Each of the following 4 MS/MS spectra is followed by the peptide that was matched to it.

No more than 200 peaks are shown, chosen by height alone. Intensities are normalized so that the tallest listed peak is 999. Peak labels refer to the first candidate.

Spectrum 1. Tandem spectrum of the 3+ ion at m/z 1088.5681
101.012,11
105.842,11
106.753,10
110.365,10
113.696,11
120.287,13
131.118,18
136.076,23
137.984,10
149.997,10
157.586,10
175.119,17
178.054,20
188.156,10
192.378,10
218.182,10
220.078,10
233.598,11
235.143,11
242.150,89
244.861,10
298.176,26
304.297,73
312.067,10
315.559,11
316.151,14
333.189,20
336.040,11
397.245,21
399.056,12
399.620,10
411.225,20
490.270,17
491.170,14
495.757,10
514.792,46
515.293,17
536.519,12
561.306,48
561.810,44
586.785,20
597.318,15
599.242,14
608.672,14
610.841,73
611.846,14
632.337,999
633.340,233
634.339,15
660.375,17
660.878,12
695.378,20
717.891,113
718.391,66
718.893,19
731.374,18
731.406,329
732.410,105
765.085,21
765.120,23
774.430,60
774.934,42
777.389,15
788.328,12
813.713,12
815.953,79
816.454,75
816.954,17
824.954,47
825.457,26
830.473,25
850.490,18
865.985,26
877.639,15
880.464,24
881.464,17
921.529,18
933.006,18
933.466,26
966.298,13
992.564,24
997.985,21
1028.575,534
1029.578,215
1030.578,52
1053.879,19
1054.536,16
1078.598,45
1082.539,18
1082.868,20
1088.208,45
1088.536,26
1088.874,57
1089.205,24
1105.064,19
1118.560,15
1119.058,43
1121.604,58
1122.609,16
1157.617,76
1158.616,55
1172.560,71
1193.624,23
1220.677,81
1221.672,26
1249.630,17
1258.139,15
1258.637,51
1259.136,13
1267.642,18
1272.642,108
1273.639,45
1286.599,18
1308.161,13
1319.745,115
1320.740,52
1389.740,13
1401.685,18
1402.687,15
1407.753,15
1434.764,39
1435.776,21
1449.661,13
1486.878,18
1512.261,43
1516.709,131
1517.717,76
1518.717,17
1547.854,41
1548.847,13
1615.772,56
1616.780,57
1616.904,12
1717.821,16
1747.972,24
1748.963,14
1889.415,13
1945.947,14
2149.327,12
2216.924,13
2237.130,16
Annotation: y1 175.119 | y3 333.189 | y6 632.337 | y7 731.406 | y8 830.473 | y10 1028.575 | y10(2+) 514.792 | y11 1157.617 | y12 1272.642 | y13 1401.685 | y14 1516.709 | y15 1615.772 | b2 242.150 | b7 850.490 | b8 921.529 | b9 992.564 | b10 1121.604 | b10(2+) 561.306 | b11 1220.677 | b11(2+) 610.841 | b12 1319.745 | b12(2+) 660.375 | b13 1434.764 | b13(2+) 717.891 | b14 1547.854 | b14(2+) 774.430 | b15(2+) 824.954 | b16 1747.972 | b20(2+) 1118.560 | b15-H2O(2+) 815.953 | b23-H2O(2+) 1258.139 | b23-NH3(2+) 1258.637 | b24-NH3(2+) 1308.161 | int. PTV 298.176 | int. TVD 316.151 | int. PTVV 397.245 | y10(2+) isotope 515.293 | b10(2+) isotope 561.810 | y6 isotope 633.340 | y6 2nd isotope 634.339 | b12(2+) isotope 660.878 | b13(2+) isotope 718.391 | b13(2+) 2nd isotope 718.893 | y7 isotope 732.410 | b14(2+) isotope 774.934 | b15-H2O(2+) isotope 816.454 | b15-H2O(2+) 2nd isotope 816.954 | b15(2+) isotope 825.457 | y10 isotope 1029.578 | y10 2nd isotope 1030.578 | b10 isotope 1122.609 | y11 isotope 1158.616 | b11 isotope 1221.672 | b23-NH3(2+) isotope 1259.136 | y12 isotope 1273.639 | b12 isotope 1320.740 | y13 isotope 1402.687 | b13 isotope 1435.776 | y14 isotope 1517.717 | y14 2nd isotope 1518.717 | b14 isotope 1548.847 | y15 isotope 1616.780 | b16 isotope 1748.963
Call: IQPLRQNAAEVVDLTVDEDEPTVVPTTSAR (very high)
Modifications: none | Precursor mass error: +4.4 ppm | Source protein: E3 ubiquitin-protein ligase Arkadia (RNF111, Q6ZNA4) | Organism: Homo sapiens | Measured neutral mass: 3262.682 Da

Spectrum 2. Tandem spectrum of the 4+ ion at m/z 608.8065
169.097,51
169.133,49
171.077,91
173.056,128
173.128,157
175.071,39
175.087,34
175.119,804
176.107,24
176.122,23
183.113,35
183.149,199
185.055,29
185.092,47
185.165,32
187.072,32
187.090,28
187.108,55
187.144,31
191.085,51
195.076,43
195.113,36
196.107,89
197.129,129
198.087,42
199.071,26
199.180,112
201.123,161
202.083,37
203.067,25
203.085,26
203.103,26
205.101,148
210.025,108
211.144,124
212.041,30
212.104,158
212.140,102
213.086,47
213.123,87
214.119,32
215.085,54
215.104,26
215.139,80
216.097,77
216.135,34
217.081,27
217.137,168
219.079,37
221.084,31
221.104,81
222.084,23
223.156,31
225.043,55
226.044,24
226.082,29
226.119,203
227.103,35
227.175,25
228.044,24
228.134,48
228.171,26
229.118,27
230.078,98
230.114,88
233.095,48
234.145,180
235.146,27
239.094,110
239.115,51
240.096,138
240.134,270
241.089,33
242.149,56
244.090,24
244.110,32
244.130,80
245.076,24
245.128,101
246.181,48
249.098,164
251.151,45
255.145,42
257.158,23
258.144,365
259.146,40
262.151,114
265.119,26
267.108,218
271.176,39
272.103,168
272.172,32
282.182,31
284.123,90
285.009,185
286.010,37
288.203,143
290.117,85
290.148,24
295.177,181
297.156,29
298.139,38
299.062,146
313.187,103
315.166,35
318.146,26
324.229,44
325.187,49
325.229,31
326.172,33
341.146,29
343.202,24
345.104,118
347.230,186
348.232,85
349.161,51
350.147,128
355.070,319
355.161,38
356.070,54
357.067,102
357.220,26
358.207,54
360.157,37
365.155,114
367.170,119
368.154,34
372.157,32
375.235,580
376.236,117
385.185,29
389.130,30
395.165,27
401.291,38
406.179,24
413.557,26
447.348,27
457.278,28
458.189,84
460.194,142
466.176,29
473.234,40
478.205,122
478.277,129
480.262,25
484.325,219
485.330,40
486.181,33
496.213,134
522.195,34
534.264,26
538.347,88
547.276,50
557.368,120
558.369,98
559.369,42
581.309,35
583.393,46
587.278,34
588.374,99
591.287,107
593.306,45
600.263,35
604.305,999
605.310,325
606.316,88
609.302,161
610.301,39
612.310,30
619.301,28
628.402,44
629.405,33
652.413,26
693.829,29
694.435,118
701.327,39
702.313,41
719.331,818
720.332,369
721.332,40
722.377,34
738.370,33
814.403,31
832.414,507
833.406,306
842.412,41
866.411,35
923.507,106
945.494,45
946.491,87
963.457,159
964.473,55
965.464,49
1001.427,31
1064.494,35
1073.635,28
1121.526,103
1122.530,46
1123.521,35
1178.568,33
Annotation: y1 175.119 | y2 262.151 | y3 375.235 | y6 604.305 | y7 719.331 | y8 832.414 | y9 963.457 | y11 1121.526 | b2 187.108 | y2-NH3 245.128 | y3-NH3 358.207 | y4-NH3 473.234 | y6-NH3 587.278 | y7-H2O 701.327 | y8-H2O 814.403 | b2-H2O 169.097 | int. DGG 230.078 | int. VGT-H2O 240.134 | int. VGT 258.144 | int. GTM 290.117 | int. DGGD 345.104 | int. MLD 360.157 | y1 isotope 176.122 | int. VGT isotope 259.146 | y3 isotope 376.236 | y6 isotope 605.310 | y6 2nd isotope 606.316 | y7 isotope 720.332 | y7 2nd isotope 721.332 | y11 isotope 1122.530
Call: SVTLSTEAFLYVGTMLDGGDLSR (high)
Modifications: none | Precursor mass error: +1.2 ppm | Source protein: Uromodulin (UMOD, P07911) | Organism: Homo sapiens | Measured neutral mass: 2431.197 Da

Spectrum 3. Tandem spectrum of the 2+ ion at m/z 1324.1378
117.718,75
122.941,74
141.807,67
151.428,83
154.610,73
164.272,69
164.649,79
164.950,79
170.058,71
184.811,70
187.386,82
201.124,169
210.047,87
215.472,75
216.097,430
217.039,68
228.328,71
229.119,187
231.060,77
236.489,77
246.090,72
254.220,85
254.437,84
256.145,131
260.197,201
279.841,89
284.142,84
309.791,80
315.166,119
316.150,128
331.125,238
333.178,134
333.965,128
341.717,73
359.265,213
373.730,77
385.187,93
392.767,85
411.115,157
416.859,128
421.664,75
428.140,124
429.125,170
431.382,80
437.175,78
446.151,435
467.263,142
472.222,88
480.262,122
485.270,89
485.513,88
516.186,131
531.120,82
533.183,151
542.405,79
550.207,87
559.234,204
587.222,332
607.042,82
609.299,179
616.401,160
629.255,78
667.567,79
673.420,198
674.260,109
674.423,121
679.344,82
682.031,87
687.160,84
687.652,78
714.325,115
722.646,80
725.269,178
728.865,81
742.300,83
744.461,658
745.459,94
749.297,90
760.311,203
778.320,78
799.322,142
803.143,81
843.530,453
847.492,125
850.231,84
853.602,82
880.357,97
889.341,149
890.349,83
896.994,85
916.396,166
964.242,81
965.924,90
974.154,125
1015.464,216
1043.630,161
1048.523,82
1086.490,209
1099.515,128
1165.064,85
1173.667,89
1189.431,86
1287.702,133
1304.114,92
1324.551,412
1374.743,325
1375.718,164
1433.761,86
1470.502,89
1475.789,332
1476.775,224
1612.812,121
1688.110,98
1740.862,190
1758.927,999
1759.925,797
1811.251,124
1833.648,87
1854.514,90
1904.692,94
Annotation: y2 260.197 | y3 359.265 | y6 616.401 | y7 673.420 | y8 744.461 | y9 843.530 | y11 1043.630 | y13 1287.702 | y14 1374.743 | y15 1475.789 | y17 1758.927 | b2 229.119 | b3 316.150 | b5 559.234 | b6 674.260 | b8 889.341 | a2 201.124 | int. GGT 216.097 | int. GGTV 315.166 | int. SQD 331.125 | int. PWT 385.187 | int. SQDD 446.151 | y7 isotope 674.423 | y8 isotope 745.459 | b8 isotope 890.349 | y17 isotope 1759.925
Call: N(deam)LSQDDSQPWTSDETVVAGGTVVLK (high)
Modifications: deamidation on N1 | Precursor mass error: -1.9 ppm | Source protein: Cell adhesion molecule 3 (CADM3, Q8N126) | Organism: Homo sapiens | Measured neutral mass: 2646.261 Da

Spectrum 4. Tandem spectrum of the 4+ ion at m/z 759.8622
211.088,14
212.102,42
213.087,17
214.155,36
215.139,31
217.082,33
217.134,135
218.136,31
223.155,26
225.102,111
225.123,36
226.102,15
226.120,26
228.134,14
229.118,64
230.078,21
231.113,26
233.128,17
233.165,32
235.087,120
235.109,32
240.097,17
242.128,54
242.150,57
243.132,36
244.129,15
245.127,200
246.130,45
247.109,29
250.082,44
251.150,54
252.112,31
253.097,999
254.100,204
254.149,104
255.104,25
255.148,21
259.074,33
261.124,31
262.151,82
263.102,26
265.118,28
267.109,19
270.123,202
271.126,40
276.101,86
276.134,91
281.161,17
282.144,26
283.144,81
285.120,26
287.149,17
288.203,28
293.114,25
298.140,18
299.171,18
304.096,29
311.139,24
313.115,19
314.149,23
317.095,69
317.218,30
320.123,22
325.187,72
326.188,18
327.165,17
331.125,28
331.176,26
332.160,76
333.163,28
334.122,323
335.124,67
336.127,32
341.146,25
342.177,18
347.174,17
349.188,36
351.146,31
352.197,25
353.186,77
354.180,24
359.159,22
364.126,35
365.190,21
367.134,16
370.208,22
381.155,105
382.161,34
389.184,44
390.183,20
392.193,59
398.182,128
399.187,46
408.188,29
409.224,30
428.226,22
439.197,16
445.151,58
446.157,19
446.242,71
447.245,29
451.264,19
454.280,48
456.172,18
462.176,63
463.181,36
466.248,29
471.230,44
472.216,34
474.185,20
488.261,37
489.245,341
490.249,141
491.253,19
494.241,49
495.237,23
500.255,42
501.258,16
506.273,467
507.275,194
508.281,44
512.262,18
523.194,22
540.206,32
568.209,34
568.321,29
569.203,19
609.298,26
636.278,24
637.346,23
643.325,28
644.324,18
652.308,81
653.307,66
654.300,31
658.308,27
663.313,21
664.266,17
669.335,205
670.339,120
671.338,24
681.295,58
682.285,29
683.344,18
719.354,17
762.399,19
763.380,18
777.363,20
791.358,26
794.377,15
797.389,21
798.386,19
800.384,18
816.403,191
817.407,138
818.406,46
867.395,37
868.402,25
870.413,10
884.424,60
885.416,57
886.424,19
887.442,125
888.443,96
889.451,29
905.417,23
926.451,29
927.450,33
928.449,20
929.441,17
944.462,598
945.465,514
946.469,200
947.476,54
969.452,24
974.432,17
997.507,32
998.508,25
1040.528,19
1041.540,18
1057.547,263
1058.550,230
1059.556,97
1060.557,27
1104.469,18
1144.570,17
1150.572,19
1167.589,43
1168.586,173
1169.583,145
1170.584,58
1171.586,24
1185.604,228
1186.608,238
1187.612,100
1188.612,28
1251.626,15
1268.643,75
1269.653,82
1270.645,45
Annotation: y2 262.151 | y3 409.224 | y4 506.273 | y5 669.335 | y6 816.403 | y7 887.442 | y8 944.462 | y9 1057.547 | y10 1185.604 | y2-NH3 245.127 | y3-NH3 392.193 | y4-H2O 488.261 | y4-NH3 489.245 | y5-NH3 652.308 | y7-NH3 870.413 | y8-H2O 926.451 | y9-NH3 1040.528 | y10-H2O 1167.589 | y10-NH3 1168.586 | b3-H2O 342.177 | int. LGA 242.150 | int. GAF 276.134 | int. QLG 299.171 | int. PFS-H2O 314.149 | int. PFS 332.160 | int. QLGA 370.208 | int. GAFY 439.197 | y2-NH3 isotope 246.130 | int. PFS isotope 333.163 | y4-NH3 isotope 490.249 | y4-NH3 2nd isotope 491.253 | y4 isotope 507.275 | y4 2nd isotope 508.281 | y5-NH3 isotope 653.307 | y5 isotope 670.339 | y5 2nd isotope 671.338 | y6 isotope 817.407 | y6 2nd isotope 818.406 | y7 isotope 888.443 | y7 2nd isotope 889.451 | y8-H2O isotope 927.450 | y8-H2O 2nd isotope 928.449 | y8 isotope 945.465 | y8 2nd isotope 946.469 | y8 3rd isotope 947.476 | y9-NH3 isotope 1041.540 | y9 isotope 1058.550 | y9 2nd isotope 1059.556 | y9 3rd isotope 1060.557 | y10-NH3 isotope 1169.583 | y10-NH3 2nd isotope 1170.584 | y10-NH3 3rd isotope 1171.586 | y10 isotope 1186.608 | y10 2nd isotope 1187.612 | y10 3rd isotope 1188.612
Call: (ac)-FVAETTEELC(cam)RRWMQLGAFYPFSR (high)
Modifications: acetylation on the N-terminus and carbamidomethylation on C10 | Precursor mass error: -7.4 ppm | Source protein: Sucrase-isomaltase, intestinal (SI, P14410) | Organism: Homo sapiens | Measured neutral mass: 3035.420 Da

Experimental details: Organism of origin: Homo sapiens. The method of fragmentation was HCD.